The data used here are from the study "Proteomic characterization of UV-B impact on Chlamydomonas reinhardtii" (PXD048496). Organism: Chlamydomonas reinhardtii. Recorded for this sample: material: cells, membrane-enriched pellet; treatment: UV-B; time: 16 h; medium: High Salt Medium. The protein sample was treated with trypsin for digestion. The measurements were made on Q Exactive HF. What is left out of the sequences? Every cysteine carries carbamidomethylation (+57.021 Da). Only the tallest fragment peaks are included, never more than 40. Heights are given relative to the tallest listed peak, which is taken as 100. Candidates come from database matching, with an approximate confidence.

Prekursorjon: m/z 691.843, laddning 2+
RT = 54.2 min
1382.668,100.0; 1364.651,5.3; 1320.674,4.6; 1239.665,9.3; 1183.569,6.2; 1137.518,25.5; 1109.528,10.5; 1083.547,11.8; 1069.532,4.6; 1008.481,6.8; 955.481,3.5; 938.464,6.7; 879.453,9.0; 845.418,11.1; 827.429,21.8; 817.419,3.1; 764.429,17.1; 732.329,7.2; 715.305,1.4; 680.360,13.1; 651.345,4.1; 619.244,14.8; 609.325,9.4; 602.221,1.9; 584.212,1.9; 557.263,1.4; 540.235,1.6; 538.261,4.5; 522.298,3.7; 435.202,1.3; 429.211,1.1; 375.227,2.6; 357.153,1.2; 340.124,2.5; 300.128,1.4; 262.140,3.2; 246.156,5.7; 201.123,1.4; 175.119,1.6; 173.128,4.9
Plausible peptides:
1. (fo)-DRGFDLIYEAR - fairly confident
Modified residues: formylation on the N-terminus
Molecular formula: C61H91N17O20
Share of listed intensity explained: 69%
Cleavages seen: 9 of 10
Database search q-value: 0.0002
Protein match: Oxygen-evolving enhancer protein 3, chloroplastic (PSBQ, P12852)
Location: 65-75
Order not shown by the fragments: D1-R2
Fragment matches: 1382.668 (precursor) | 1137.518 (b9) | 764.429 (y6) | 619.244 (b5) | 1083.547 (y9) | 845.418 (b7) | 1109.528 (a9) | 879.453 (y7) | 732.329 (b6) | 1008.481 (b8) | 246.156 (y2) | 538.261 (y4) | 651.345 (y5) | 817.419 (a7) | 340.124 (b3-17) | 602.221 (b5-17) | 175.119 (y1) | 300.128 (b2) | 715.305 (b6-17) | 357.153 (b3)